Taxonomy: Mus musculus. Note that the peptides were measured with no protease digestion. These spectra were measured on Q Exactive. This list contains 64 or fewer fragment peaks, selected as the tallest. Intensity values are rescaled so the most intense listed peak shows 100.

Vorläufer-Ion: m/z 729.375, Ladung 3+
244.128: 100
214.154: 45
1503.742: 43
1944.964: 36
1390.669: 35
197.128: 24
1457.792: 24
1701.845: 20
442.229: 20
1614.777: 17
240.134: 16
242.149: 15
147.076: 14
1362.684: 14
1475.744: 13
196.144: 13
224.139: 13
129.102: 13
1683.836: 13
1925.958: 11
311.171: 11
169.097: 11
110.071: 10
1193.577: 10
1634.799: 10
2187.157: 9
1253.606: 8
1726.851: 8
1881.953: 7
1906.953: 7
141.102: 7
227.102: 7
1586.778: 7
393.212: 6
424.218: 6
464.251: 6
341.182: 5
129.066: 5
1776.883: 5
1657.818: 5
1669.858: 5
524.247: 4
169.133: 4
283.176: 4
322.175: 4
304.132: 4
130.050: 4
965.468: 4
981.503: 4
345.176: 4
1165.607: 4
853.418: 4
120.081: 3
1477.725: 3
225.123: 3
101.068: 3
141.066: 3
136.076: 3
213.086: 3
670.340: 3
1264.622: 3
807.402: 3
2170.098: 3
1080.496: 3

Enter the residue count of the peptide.
It contains 21 residues.

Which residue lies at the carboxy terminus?
Glutamine (Q)

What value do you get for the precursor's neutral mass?
Take the m/z, subtract 1.00728, multiply what remains by 3, and you get 2185.103 Da.

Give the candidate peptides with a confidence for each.
QLPAAAPDKTEVTGDHIPTPQ
Estimated confidence: confident, 98%
Next best: n/a

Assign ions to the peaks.
110.071  imm. H
129.066  y1-H2O
130.050  y1-NH3
141.102  internal-PA-CO
147.076  y1
169.097  internal-PA
213.086  internal-PD
214.154  a2
224.139  b2-H2O
225.123  b2-NH3
227.102  y2-NH3
240.134  internal-PAA
242.149  b2
244.128  y2
311.171  internal-PAAA
322.175  b3-NH3
341.182  internal-PDK
345.176  y3
393.212  b4-NH3
424.218  y4-H2O
442.229  y4
464.251  b5-NH3
670.340  internal-PDKTEV
807.402  y7
853.418  y16^2+
965.468  y9
1193.577  y11
1362.684  b14-NH3
1477.725  b15-NH3
1614.777  b16-NH3
1634.799  y15
1776.883  y17
1925.958  b19-NH3
1944.964  y19

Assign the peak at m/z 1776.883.
Identity of m/z 1776.883: y17 - the last 17 residues (AAPDKTEVTGDHIPTPQ), charge 1+.

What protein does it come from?
cAMP-regulated phosphoprotein 19 (Arpp19, P56212), residues 76 to 96.

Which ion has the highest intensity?
m/z 244.128 is identified as y2, representing the last 2 residues (PQ), charge 1+.

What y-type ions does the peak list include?
y1, y2, y3, y4, y7, y9, y11, y15, y16, y17 and y19.